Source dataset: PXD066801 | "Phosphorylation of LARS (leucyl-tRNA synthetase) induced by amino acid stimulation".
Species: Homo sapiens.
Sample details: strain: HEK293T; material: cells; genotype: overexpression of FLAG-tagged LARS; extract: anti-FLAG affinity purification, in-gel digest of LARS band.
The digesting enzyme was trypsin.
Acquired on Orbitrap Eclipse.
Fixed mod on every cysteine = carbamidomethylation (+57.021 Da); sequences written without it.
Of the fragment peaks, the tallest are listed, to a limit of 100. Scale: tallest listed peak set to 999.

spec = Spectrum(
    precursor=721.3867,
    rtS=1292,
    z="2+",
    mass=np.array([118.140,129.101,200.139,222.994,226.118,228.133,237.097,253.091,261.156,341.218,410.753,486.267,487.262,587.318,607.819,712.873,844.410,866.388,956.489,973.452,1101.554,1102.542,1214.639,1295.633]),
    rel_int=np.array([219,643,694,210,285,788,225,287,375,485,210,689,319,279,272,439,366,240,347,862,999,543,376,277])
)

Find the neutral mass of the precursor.
1440.759 Da, obtained as 2 × (m/z − 1.00728).

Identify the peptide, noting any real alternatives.
1) NLLKEEQTPQNK | 99%

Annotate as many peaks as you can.
ion	m/z
y1-18	129.101
a2	200.139
internal PQ	226.118
b2	228.133
y2	261.156
b3	341.218
y4	486.267
y5	587.318
y10^2+	607.819
p-17^2+	712.873
y7	844.410
b8	956.489
y8	973.452
y9	1101.554
y10	1214.639